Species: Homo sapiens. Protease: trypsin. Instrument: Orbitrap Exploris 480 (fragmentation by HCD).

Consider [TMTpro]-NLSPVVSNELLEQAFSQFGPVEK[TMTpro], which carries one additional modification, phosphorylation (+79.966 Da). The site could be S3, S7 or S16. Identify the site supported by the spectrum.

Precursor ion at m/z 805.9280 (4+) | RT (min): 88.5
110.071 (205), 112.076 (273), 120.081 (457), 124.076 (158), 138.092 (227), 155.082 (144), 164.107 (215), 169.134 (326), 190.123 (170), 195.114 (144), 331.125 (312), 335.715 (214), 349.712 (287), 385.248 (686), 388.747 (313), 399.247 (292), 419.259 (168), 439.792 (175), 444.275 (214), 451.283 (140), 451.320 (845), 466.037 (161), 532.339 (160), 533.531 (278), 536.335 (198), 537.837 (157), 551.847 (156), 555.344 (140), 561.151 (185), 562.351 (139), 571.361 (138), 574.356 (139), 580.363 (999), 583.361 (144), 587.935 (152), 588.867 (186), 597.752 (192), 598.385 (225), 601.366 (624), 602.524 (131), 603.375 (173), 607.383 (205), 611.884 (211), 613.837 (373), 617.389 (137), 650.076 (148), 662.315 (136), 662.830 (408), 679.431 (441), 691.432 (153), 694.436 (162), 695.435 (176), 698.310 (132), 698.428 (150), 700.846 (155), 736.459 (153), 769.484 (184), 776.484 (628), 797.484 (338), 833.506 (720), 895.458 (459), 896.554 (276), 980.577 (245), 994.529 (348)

The signal assigned to b5 at 895.458 and b6 at 994.529 is compatible with S3 and not with S7. The fragment evidence, b5 at 895.458 and b6 at 994.529, agrees with S3 but not with S16. [TMTpro]-NLS[Phospho]PVVSNELLEQAFSQFGPVEK[TMTpro], modified at S3.

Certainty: 99%
Ion assignments: 120.08 immonium F | 155.08 internal-GP | 331.13 internal-SNE | 388.75 y4^2 | 419.26 b1 | 451.32 y1 | 532.34 b2 | 562.35 y2-18 | 580.36 y2 | 601.37 b3-98 | 679.43 y3 | 776.48 y4 | 797.48 b5-98 | 833.51 y5 | 895.46 b5 | 896.55 b6-98 | 980.58 y6 | 994.53 b6